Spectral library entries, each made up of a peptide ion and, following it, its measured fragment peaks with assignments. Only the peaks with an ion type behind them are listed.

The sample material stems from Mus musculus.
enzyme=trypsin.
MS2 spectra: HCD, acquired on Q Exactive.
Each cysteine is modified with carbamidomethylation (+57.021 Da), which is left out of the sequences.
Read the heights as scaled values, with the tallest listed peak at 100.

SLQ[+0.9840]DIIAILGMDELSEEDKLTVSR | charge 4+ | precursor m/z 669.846
185.128 11 int IA
189.069 11 int GM
199.180 12 int II-CO
201.123 40 b2
215.139 8 int LT
217.081 19 int SE
227.175 8 int II
229.118 10 int DI
243.133 6 int LQ[+0.9840]
245.076 56 int Q[+0.9840]D
245.124 6 y2-NH3
247.074 9 int MD
262.150 26 y2
284.196 7 int ILG
298.212 9 int IIA
304.096 27 int GMD
312.154 12 b3-H2O
330.165 13 b3
342.202 12 int DII
358.160 35 int LQ[+0.9840]D
361.219 15 y3
376.116 11 int MDE
413.238 14 int DIIA
417.179 10 int LGMD
427.182 24 b4-H2O
433.138 17 int GMDE
445.192 35 b4
462.266 48 y4
530.280 14 a5
538.780 6 y9^2+
540.267 21 b5-H2O
558.275 22 b5
575.351 34 y5
582.298 21 y10^2+
638.840 21 y11^2+
653.349 16 b6-H2O
694.357 8 y12-H2O^2+
703.360 18 y12^2+
703.445 40 y6
714.403 9 a7
724.387 22 b7-H2O
742.397 53 b7
760.873 35 y13^2+
818.471 35 y7
826.394 20 y14^2+
846.398 7 y15-NH3^2+
854.905 69 y15^2+
855.487 11 b8
902.445 6 y16-H2O^2+
911.447 22 y16^2+
947.512 36 y8
1058.547 6 y9-H2O
1076.555 39 y9
1145.582 10 y10-H2O
1163.588 100 y10
1276.673 34 y11
1405.710 7 y12
1520.741 11 y13
Estimated probability: 98%